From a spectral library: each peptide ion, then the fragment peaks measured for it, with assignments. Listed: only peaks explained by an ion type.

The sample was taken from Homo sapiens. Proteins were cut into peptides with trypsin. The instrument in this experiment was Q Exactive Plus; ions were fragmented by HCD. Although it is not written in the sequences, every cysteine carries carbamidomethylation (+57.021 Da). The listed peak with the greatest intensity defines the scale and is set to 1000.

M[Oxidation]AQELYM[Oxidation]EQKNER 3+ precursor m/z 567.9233
136.08/304 <Y immonium>
175.12/376 <y1>
191.09/846 <a2>
219.08/211 <b2>
347.14/223 <b3>
418.20/350 <y3>
475.72/269 <y7^2+>
546.30/376 <y4>
546.59/1000 <precursor-64^3+>
557.25/696 <y8^2+>
613.80/440 <y9^2+>
646.32/286 <y10-64^2+>
669.32/308 <y10-18^2+>
678.32/449 <y10^2+>
710.35/316 <y11-64^2+>
733.34/278 <y11-18^2+>
733.83/702 <y11-17^2+>
742.35/279 <y11^2+>
745.87/292 <y12-64^2+>
777.86/382 <y12^2+>
803.40/405 <y6>
886.44/342 <y7-64>
950.45/310 <y7>
Match probability: 99%

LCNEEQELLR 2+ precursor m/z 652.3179
175.12/228 <y1>
246.13/66 <a2>
274.12/167 <b2>
288.20/87 <y2>
401.28/80 <y3>
587.27/70 <y9-17^2+>
595.78/68 <y9^2+>
658.39/206 <y5>
787.43/235 <y6>
916.47/218 <y7>
1013.49/146 <y8-17>
1030.51/1000 <y8>
1190.56/156 <y9>
Match probability: 99%

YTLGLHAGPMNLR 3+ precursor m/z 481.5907
110.07/140 <H immonium>
136.08/1000 <Y immonium>
175.12/126 <y1>
237.12/304 <a2>
265.12/134 <b2>
402.24/123 <y3>
448.23/432 <y8^2+>
533.28/212 <y4>
589.83/315 <y11^2+>
630.35/170 <y5>
640.36/163 <y12^2+>
640.86/227 <y12^2+ isotope>
687.36/580 <y6>
758.40/593 <y7>
895.46/185 <y8>
Match probability: 99%